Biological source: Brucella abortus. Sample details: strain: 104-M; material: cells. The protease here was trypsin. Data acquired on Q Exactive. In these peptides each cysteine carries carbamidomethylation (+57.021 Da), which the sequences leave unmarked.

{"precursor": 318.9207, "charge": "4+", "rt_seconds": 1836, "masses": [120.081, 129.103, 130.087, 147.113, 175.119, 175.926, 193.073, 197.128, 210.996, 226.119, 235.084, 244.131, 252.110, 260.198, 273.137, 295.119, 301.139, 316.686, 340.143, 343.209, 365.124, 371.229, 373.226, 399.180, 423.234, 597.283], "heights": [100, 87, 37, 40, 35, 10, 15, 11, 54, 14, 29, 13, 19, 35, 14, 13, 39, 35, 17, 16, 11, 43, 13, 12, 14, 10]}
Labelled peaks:
120.081	imm. F
129.103	y1-H2O+
130.087	y1-NH3+
147.113	y1+
235.084	b2-NH3+
244.131	DK internal
252.110	b2+
260.198	y2+
316.686	y5++
371.229	y3-H2O+
373.226	y6++
399.180	b3+
Possible identities:
* NHFELDKEIK: secure
Modifications: none | Precursor error: +2.1 ppm | Intensity explained: 63% | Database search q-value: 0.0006 | Source protein: Sugar ABC transporter, periplasmic sugar-binding protein (BruAb1_0230, Q57FE7)